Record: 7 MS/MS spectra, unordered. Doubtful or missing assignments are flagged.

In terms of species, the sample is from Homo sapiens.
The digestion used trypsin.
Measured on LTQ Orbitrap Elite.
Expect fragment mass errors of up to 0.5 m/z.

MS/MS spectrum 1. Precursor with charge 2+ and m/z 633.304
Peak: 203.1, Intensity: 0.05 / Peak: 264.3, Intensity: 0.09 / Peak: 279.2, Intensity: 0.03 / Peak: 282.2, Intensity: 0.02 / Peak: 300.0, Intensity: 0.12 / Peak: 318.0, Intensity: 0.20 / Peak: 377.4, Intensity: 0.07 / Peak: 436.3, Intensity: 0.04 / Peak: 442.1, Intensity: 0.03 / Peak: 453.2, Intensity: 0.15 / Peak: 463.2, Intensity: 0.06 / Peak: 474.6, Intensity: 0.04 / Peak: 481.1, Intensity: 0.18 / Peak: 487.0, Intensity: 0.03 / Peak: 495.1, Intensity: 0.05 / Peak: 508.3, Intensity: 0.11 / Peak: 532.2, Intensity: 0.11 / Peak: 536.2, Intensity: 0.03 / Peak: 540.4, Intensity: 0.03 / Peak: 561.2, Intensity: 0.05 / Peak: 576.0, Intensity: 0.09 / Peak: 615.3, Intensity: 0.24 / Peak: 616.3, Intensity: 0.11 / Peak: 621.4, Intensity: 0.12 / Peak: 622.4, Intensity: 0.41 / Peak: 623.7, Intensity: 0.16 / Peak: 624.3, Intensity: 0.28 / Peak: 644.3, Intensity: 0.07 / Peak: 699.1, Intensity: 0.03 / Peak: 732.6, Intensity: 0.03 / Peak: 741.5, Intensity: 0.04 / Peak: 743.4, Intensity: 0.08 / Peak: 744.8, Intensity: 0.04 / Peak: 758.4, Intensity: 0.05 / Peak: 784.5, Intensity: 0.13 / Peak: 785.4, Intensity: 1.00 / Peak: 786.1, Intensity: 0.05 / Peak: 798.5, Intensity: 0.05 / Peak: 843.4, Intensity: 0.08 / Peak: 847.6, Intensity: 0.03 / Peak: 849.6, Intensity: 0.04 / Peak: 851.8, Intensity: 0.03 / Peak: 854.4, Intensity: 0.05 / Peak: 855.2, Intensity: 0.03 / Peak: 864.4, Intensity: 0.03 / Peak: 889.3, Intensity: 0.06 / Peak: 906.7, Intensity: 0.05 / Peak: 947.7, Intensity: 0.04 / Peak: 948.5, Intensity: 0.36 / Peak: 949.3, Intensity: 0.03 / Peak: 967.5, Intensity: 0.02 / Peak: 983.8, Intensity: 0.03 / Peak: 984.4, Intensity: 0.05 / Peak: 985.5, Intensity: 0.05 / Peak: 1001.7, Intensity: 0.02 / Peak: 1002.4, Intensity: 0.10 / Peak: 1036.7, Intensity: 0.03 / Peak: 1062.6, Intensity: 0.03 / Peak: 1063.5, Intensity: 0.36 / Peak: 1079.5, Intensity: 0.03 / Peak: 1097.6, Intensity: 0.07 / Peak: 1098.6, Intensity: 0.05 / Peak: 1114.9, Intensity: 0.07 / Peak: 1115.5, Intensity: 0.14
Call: DSDYYNMLLK[Label:2H(4)]
Conf.: 99%
Share of listed intensity explained: 64%
From protein: AP-2 complex subunit beta (AP2B1, P63010)
What each peak is: 785.4: y6 | 622.4: y5 | 948.5: y7 | 1063.5: y8 | 624.3: parent-H2O 2+ | 318.0: b3 | 481.1: b4 | 453.2: a4 | 1115.5: b9 | 300.0: b3-H2O | 532.2: y8 2+ | 508.3: y4 | 1002.4: b8 | 264.3: y2 | 576.0: y9 2+ | 377.4: y3 | 644.3: b5 | 463.2: b4-H2O | 889.3: b7 | 984.4: b8-H2O | 203.1: b2

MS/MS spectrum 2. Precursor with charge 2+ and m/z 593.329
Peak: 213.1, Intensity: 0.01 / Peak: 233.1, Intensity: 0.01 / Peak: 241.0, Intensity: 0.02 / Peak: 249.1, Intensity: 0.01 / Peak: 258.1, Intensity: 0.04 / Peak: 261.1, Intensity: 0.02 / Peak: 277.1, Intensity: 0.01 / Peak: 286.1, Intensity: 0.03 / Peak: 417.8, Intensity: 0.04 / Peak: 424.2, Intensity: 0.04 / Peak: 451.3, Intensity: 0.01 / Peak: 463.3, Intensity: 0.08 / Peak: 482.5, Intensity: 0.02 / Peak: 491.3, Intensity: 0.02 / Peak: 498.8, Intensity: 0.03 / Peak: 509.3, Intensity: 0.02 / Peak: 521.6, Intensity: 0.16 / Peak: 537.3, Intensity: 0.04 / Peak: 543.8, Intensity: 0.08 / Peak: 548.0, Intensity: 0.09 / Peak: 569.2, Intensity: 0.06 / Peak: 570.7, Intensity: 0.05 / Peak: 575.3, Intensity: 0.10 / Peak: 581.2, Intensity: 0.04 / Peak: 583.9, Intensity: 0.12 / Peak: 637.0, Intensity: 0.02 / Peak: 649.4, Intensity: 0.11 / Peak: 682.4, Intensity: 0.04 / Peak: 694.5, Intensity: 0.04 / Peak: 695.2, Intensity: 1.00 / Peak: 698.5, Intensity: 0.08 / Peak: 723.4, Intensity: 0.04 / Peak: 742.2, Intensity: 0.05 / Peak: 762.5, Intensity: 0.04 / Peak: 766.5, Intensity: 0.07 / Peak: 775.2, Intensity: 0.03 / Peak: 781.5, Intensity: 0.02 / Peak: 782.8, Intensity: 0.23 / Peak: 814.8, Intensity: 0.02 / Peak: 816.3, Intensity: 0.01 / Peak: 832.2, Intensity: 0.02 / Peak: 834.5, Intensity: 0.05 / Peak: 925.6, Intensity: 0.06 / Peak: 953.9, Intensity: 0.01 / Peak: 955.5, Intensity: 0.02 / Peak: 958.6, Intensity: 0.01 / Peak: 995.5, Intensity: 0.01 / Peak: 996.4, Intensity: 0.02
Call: FLYIWPNAR[Label:13C(6)]
Conf.: 60%
What each peak is: 583.9: parent-H2O 2+ | 649.4: y5 | 463.3: y4 | 925.6: y7 | 723.4: b5 | 762.5: y6 | 424.2: b3 | 537.3: b4 | 509.3: a4

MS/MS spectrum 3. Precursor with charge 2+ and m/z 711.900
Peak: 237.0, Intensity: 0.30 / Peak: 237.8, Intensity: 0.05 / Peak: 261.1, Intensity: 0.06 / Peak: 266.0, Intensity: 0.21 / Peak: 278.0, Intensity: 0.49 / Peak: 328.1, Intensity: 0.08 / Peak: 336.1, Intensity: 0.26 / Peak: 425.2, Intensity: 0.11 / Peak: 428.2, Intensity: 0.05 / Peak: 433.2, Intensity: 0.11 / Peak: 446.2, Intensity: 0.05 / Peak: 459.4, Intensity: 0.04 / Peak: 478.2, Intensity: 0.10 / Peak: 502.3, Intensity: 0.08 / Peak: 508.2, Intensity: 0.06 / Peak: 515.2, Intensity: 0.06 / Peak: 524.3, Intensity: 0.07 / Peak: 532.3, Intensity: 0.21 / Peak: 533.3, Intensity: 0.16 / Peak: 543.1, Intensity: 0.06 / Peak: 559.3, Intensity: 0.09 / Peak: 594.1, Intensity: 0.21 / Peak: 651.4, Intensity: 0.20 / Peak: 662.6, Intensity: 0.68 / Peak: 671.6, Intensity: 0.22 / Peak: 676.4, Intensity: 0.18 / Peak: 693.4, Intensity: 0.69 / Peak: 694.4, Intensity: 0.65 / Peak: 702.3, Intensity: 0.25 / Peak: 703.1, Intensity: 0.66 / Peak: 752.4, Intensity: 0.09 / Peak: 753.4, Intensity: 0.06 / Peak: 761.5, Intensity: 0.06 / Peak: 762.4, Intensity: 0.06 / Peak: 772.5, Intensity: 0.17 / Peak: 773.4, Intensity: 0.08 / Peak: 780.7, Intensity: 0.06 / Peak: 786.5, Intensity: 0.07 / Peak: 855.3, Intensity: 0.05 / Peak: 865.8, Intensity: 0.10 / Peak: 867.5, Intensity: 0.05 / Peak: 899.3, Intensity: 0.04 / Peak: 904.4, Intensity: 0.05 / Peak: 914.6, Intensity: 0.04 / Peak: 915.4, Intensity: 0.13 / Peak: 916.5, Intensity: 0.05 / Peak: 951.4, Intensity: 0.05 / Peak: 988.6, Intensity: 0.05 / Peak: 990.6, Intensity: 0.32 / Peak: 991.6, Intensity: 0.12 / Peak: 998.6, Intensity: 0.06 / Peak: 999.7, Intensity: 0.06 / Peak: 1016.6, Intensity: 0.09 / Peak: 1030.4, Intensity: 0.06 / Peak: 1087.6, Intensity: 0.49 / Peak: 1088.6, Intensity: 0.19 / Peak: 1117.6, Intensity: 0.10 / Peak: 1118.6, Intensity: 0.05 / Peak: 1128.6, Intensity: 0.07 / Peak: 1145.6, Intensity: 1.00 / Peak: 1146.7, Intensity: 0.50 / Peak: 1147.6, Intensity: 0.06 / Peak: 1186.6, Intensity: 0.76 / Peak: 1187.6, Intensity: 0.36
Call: VNGR[Label:13C(6)]PLEMIEPR[Label:13C(6)]
Conf.: 99%
Share of listed intensity explained: 39%
From protein: Small ribosomal subunit protein uS9 (RPS16, P62249)
What each peak is: 1145.6: b10 | 662.6: y11 2+ | 703.1: parent-H2O 2+ | 1146.7: b10 isotope | 278.0: y2 | 990.6: y8 | 651.4: y5 | 772.5: b7 | 991.6: y8 isotope | 433.2: b4 | 1016.6: b9 | 773.4: b7 isotope | 1128.6: b10-NH3 | 762.4: y6-H2O | 998.6: b9-H2O | 988.6: a9

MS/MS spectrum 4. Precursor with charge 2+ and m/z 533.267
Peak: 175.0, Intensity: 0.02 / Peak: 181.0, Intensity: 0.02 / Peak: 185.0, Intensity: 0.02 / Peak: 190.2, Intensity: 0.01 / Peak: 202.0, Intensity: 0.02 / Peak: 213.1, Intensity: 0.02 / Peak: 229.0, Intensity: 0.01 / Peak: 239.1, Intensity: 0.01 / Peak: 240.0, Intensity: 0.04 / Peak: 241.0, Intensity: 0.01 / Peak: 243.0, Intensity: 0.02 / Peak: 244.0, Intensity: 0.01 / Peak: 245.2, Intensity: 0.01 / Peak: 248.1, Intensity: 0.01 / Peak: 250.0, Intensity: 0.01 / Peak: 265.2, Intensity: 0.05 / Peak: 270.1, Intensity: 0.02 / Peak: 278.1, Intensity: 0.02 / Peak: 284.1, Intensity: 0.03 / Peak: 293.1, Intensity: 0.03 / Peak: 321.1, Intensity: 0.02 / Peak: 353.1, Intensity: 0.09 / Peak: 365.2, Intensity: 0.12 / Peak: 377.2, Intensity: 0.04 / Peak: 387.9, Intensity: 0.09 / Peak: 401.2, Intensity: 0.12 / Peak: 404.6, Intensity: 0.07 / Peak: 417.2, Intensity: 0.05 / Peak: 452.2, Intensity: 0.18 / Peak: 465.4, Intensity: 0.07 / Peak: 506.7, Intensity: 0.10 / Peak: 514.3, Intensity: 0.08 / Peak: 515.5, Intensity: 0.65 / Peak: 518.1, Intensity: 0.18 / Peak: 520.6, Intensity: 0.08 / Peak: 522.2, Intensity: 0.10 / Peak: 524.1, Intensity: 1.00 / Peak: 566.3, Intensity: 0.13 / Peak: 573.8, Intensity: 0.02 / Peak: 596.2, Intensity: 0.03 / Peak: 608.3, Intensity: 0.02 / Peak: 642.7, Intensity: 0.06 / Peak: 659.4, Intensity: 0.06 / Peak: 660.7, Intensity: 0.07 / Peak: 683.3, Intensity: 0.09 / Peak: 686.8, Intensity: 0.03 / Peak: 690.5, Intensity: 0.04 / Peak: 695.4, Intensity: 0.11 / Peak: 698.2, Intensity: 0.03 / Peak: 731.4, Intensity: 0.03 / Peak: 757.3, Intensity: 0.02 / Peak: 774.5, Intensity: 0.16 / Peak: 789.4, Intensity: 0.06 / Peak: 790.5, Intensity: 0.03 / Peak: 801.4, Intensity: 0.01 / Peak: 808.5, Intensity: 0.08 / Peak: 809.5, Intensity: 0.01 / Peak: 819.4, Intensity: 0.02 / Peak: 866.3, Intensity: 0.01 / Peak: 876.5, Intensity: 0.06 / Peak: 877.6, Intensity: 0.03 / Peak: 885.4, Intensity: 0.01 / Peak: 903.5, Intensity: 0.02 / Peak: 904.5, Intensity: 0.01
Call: EQLENSPSR[Label:13C(6)]
Conf.: 99%
Share of listed intensity explained: 40%
From protein: Cyclin-T1 (CCNT1, O60563)
What each peak is: 524.1: parent-H2O 2+ | 452.2: y4 | 566.3: y5 | 365.2: y3 | 695.4: y6 | 683.3: b6-H2O | 353.1: b3-H2O | 808.5: y7 | 596.2: b5-H2O | 181.0: y1 | 809.5: y7 isotope | 885.4: b8

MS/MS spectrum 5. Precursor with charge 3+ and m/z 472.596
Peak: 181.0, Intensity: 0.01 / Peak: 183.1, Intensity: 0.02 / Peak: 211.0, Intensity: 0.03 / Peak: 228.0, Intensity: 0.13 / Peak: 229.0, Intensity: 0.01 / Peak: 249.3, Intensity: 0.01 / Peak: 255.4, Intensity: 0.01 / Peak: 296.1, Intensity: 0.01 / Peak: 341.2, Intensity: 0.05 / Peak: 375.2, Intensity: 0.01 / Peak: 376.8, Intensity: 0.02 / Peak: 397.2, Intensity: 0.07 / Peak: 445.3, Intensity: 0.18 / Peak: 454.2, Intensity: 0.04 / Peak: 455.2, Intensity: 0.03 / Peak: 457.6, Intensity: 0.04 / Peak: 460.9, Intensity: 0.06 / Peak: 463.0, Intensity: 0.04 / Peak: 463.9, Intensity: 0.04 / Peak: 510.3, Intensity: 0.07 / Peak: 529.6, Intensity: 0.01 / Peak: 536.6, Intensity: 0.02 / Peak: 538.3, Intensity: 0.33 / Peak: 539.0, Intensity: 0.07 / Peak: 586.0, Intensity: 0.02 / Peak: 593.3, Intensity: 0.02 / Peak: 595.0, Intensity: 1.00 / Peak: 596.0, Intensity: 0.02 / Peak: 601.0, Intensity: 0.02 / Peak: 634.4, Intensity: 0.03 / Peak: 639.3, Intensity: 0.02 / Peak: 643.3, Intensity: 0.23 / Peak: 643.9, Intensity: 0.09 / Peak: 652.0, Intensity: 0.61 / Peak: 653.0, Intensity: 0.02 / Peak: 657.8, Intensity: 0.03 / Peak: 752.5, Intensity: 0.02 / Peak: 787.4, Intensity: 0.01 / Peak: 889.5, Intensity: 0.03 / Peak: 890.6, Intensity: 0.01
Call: INLWHLEITDR[Label:13C(6)]
Conf.: 99%
Share of listed intensity explained: 74%
What each peak is: 595.0: y9 2+ | 652.0: y10 2+ | 538.3: y8 2+ | 643.3: y10-NH3 2+ or y10-H2O 2+ | 228.0: b2 | 397.2: y3 | 341.2: b3 | 454.2: b7 2+ | 211.0: b2-NH3 | 889.5: y7 | 639.3: y5 | 752.5: y6 | 890.6: y7 isotope

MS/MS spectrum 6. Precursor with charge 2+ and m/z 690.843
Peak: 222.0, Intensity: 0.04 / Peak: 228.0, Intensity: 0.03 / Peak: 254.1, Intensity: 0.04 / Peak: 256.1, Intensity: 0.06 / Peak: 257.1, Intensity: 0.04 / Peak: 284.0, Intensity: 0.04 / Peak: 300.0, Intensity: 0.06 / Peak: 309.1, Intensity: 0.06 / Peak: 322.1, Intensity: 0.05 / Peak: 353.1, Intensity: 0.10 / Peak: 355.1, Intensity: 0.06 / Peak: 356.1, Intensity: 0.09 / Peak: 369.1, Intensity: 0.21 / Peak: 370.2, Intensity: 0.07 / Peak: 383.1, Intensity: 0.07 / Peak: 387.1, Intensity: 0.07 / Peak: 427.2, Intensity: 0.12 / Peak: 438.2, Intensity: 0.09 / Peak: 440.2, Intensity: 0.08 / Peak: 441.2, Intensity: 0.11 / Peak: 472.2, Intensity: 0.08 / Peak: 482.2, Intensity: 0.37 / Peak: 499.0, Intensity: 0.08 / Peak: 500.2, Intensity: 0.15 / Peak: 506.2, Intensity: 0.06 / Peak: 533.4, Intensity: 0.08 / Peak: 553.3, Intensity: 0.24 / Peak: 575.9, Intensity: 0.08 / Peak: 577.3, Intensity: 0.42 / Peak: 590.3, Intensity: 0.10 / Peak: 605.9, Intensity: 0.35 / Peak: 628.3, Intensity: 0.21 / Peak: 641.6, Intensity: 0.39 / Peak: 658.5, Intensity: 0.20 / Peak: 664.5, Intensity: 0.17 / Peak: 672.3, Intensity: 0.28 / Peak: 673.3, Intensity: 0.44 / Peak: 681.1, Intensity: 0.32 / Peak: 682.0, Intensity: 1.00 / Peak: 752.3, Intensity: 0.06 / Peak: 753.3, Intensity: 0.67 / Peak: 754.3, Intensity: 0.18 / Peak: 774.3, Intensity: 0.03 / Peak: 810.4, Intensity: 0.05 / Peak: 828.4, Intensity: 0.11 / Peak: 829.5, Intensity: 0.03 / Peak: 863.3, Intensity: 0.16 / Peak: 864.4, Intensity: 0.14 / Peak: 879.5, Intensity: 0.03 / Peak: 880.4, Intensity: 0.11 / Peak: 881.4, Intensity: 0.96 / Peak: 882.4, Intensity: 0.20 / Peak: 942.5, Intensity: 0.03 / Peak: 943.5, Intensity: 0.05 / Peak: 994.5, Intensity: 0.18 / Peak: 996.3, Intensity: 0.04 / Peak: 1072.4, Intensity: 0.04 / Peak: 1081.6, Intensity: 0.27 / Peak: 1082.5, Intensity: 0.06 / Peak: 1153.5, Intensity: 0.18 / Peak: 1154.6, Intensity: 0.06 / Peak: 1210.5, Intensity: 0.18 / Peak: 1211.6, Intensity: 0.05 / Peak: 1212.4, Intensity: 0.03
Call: AVESIQAEDESAK[Label:2H(4)]
Conf.: 99%
Share of listed intensity explained: 59%
From protein: E3 ubiquitin-protein transferase MAEA (MAEA, Q7L5Y9)
What each peak is: 682.0: parent-H2O 2+ | 881.4: y8 | 753.3: y7 | 482.2: b5-H2O | 605.9: y11 2+ | 1081.6: y10 | 553.3: y5 | 369.1: b4-H2O | 628.3: b6 | 882.4: y8 isotope | 994.5: y9 | 1210.5: y11 | 754.3: y7 isotope | 863.3: y8-H2O | 500.2: b5 | 828.4: b8 | 441.2: y8 2+ | 438.2: y4 | 472.2: a5 | 387.1: b4 | 1082.5: y10 isotope | 309.1: y3 | 300.0: b3 | 1211.6: y11 isotope | 943.5: b9 | 810.4: b8-H2O | 1072.4: b10 | 829.5: b8 isotope

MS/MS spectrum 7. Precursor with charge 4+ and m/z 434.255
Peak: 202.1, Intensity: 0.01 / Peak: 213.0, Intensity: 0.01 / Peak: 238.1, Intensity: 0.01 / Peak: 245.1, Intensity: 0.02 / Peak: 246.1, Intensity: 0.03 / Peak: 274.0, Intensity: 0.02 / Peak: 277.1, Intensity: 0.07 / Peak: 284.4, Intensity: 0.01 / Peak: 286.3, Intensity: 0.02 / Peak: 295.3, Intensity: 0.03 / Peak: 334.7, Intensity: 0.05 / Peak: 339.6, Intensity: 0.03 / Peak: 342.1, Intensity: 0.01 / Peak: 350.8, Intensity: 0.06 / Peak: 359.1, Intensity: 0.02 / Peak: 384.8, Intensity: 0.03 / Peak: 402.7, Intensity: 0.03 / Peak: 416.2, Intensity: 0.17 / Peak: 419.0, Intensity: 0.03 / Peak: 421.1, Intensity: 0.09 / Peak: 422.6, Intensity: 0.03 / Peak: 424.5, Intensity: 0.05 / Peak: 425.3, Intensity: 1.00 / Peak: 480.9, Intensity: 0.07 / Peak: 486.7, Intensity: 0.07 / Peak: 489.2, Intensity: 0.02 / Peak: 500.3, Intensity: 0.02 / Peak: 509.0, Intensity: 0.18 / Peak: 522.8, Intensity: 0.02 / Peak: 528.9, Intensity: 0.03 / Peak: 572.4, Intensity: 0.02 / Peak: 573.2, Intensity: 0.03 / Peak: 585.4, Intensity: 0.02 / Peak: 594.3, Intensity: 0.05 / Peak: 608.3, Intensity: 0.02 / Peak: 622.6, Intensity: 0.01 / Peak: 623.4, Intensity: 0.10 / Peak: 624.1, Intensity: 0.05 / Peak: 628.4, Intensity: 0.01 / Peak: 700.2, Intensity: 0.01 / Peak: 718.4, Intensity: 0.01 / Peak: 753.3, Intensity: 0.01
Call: R[Label:13C(6)]NPDTQWITK[Label:2H(4)]PVHK[Label:2H(4)]
Conf.: 99%
Share of listed intensity explained: 21%
From protein: Large ribosomal subunit protein eL15 (RPL15, P61313)
What each peak is: 509.0: y8 2+ | 416.2: y7 2+ or y10 3+ | 623.4: y10 2+ | 277.1: b2 | 489.2: b4